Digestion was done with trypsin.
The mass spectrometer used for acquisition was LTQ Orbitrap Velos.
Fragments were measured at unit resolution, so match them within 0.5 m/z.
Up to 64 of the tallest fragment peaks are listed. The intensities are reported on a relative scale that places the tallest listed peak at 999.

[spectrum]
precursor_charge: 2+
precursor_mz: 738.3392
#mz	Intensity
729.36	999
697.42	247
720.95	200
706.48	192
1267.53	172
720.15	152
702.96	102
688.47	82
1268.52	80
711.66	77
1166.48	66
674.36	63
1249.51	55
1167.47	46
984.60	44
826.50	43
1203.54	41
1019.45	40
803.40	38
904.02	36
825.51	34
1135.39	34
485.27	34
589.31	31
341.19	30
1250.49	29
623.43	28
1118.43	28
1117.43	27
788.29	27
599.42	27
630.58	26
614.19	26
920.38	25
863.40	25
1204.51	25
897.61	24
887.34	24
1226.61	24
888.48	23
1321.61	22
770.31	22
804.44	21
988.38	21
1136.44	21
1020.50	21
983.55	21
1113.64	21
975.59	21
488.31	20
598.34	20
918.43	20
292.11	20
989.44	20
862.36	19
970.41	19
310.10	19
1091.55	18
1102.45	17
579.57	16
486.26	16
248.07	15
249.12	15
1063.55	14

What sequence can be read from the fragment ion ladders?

Precursor neutral mass is 1474.664 Da (m/z 738.3392, charge state 2+).

Beginning at water plus a proton (19.018), read the y ions from the C-terminus:
y(n) 341.19: +322.17 = a stretch that the mass alone does not identify
y(n) 488.31: +147.12 = F
y(n) 589.31: +101.00 = T
y(n) 688.47: +99.16 = V
y(n) 803.40: +114.93 = D
y(n) 1019.45: +216.05 = possibly D + T, or E + S
y(n) 1166.48: +147.03 = maybe F, or M(+15.99)
y(n) 1267.53: +101.05 = T
From the last y ion to the intact peptide (MH+): 208.14 = possibly A + H

We read the b series from the N-terminus, starting from a proton (1.007):
b(n) 310.10: +309.09 = a stretch that the mass alone does not identify
b(n) 788.29: +478.19 = a stretch that the mass alone does not identify
b(n) 887.34: +99.05 = V
b(n) 988.38: +101.04 = T
b(n) 1135.39: +147.01 = F
b(n) 1321.61: +186.22 = W
(MH+ - H2O) less the final b ion: 136.05 = a stretch that the mass alone does not identify

These steps get as far as <208.14>T<147.03><216.05>DVTFW<136.05>, leaving the gaps open.

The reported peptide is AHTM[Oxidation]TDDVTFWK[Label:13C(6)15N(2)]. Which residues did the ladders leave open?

Gap 208.14 -> AH (208.096)
Gap 147.03 -> M[Oxidation] (147.035)
Gap 216.05 -> TD (216.075)
Gap 136.05 -> K[Label:13C(6)15N(2)] (136.109)
Peptide mass: 1474.664 Da (calculated).

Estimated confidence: secure, 99%
Identified fragments: 292.11 -> b3-18, 310.10 -> b3, 341.19 -> y2, 488.31 -> y3, 589.31 -> y4, 688.47 -> y5, 702.96 -> y11^2+, 729.36 -> prec-18^2+, 770.31 -> b7-18, 788.29 -> b7, 803.40 -> y6, 804.44 -> y6 iso1, 887.34 -> b8, 970.41 -> b9-18, 988.38 -> b9, 1019.45 -> y8, 1020.50 -> y8 iso1, 1117.43 -> b10-18, 1135.39 -> b10, 1136.44 -> b10 iso1, 1166.48 -> y9, 1167.47 -> y9 iso1, 1249.51 -> y10-18, 1267.53 -> y10, 1268.52 -> y10 iso1, 1321.61 -> b11